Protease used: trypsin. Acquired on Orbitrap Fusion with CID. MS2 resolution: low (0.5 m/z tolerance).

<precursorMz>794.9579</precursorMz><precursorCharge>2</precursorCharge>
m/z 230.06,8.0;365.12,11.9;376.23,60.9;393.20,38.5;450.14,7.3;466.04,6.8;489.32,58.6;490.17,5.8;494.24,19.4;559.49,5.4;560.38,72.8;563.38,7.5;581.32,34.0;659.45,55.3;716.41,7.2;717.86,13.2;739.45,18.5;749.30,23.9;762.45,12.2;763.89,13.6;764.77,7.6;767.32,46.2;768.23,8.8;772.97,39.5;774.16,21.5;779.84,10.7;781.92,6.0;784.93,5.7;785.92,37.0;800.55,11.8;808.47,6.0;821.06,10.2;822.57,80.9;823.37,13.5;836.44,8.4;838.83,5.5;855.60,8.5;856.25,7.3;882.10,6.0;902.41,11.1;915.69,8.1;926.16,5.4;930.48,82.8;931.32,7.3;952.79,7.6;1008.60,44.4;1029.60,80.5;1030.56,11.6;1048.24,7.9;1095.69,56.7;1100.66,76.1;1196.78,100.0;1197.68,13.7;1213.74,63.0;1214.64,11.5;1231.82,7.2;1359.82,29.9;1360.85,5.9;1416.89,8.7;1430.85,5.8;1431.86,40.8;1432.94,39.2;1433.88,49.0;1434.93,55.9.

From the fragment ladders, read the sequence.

A neutral mass of 1587.901 Da follows from the precursor at m/z 794.9579 with charge 2+.

y ions in order from the C-terminus, measured from water plus a proton (19.018):
y1 376.23: +357.21 = K(+229.16)
y2 489.32: +113.09 = L/I
y3 560.38: +71.06 = A
y4 659.45: +99.07 = V
y5 822.57: +163.12 = Y
y6 1008.60: +186.03 = W
y7 1095.69: +87.09 = S
y8 1196.78: +101.09 = T
Beyond the last y ion, up to the whole peptide (MH+): 392.13 = Y with the terminal +229.16

The b-ion series, read from the N-terminus, with a start of 1.007 (one proton):
b1 393.20: +392.19 = Y with the terminal +229.16
b2 494.24: +101.04 = T
b3 581.32: +87.08 = S
b4 767.32: +186.00 = W
b5 930.48: +163.16 = Y
b6 1029.60: +99.12 = V
b7 1100.66: +71.06 = A
b8 1213.74: +113.08 = L/I
MH+ - H2O - last b ion: 357.16 = K(+229.16)

Calculated mass 1587.907 Da; matched peptide (+229.16)-YTSWYVALK(+229.16). Caveat: nothing in these steps tells L from I.

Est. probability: 99%
Interpreted peaks: 1196.78 y8+; 930.48 b5+; 822.57 y5+; 1029.60 b6+; 1100.66 b7+; 560.38 y3+; 1213.74 b8+; 376.23 y1+; 489.32 y2+; 1095.69 y7+; 659.45 y4+; 767.32 b4+; 1008.60 y6+; 393.20 b1+; 785.92 prec-H2O++; 581.32 b3+; 749.30 b4-H2O+; 494.24 b2+; 739.45 a4+; 1197.68 y8+ 13C; 823.37 y5+ 13C; 365.12 a1+; 1030.56 b6+ 13C; 1214.64 b8+ 13C; 902.41 a5+; 768.23 b4+ 13C; 563.38 b3-H2O+; 931.32 b5+ 13C; 490.17 y2+ 13C